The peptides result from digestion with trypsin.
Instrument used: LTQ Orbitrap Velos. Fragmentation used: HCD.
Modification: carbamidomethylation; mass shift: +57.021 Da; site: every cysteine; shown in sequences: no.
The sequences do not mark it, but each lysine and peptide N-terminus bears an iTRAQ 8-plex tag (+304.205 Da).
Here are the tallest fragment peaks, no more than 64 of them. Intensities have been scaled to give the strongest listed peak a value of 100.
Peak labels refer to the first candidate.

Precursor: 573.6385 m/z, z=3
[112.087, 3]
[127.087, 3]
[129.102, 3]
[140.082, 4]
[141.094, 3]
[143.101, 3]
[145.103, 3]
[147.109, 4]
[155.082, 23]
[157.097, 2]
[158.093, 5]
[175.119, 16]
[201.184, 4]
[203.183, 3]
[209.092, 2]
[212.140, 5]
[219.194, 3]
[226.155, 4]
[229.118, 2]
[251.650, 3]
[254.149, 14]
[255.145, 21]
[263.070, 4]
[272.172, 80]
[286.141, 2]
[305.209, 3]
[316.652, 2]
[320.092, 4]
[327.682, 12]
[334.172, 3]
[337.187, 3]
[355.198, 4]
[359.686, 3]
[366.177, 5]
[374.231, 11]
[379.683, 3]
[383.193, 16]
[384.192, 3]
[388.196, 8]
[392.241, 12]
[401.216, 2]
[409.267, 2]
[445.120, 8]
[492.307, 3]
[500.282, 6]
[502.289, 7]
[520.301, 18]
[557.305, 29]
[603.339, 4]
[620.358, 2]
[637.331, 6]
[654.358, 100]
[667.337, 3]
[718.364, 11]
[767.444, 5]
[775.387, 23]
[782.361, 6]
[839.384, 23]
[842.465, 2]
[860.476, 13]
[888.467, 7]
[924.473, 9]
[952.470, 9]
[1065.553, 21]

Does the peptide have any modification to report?
Yes, oxidation on M3.

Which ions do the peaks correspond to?
y1 +R = 175.119, y2 +P = 272.172, y3 +E = 401.216, y4 +V = 500.282, y5 +G = 557.305, y6 +P = 654.358, y6^2 = 327.682, y7 +I = 767.444, b1 +S = 392.241, b2 +Q = 520.301, b3 +M[Oxidation] = 667.337, b4 +D = 782.361, b5 +G = 839.384, b6 +L = 952.470, b7 +I = 1065.553, y1-NH3 = 158.093, y2-NH3 = 255.145, y3-NH3 = 384.192, y6-NH3 = 637.331, b2-H2O = 502.289, b3-CH4SO = 603.339, b4-CH4SO = 718.364, b5-CH4SO = 775.387, b6-CH4SO = 888.467, a2 = 492.307, a6 = 924.473, PG-CO internal = 127.087, GV-CO internal = 129.102, PG internal = 155.082, GV internal = 157.097, VE internal = 229.118, PGV internal = 254.149, M[Oxidation]D internal = 263.070, DGL internal = 286.141, M[Oxidation]DG internal = 320.092, PGVE internal = 383.193, imm. R-NH3 = 112.087, cleaved tag = 305.209

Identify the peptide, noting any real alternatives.
SQM[Oxidation]DGLIPGVEPR [confident]

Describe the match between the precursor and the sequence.
Theoretical m/z 573.6398; mass error -2.3 ppm.

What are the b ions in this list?
b1, b2, b3, b4, b5, b6 and b7.